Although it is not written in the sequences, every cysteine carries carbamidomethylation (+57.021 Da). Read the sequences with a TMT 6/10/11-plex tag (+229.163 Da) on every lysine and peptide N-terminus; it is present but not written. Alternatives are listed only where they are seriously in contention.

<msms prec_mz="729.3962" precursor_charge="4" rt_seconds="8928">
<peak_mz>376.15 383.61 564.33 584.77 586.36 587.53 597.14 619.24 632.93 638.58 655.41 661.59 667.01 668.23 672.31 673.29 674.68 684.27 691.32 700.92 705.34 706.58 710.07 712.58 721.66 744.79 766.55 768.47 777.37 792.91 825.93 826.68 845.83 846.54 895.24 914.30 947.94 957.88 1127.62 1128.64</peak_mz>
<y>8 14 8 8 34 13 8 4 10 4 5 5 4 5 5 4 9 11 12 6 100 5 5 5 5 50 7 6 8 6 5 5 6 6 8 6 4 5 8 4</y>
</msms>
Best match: NLSQIENVHGYVLQSHIS[+79.9663]PLK
Assignment confidence: 0.75
Close rivals: NLSQIENVHGYVLQS[+79.9663]HISPLK [0.20]
The fragments leave the site open.
Species: Mus musculus
Observed mass: 2913.556 Da
Labelled peaks for the first candidate: 705.34 is parent-98^4, 744.79 is b(18)-98^3, 586.36 is y(3), 587.53 is y(3) 13C, 632.93 is b(9)^2, 1127.62 is b(8), 895.24 is y(14)-98^2, 376.15 is y(1), 914.30 is b(6), 655.41 is y(4)-98, 672.31 is b(4), 825.93 is y(12)^2, 1128.64 is b(8) 13C

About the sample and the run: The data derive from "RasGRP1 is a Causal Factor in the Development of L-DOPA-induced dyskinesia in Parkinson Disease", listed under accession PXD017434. Sample: Mus musculus. The digesting enzyme was trypsin. Acquired on Orbitrap Fusion with CID. Fragment m/z values are accurate only to about 0.5.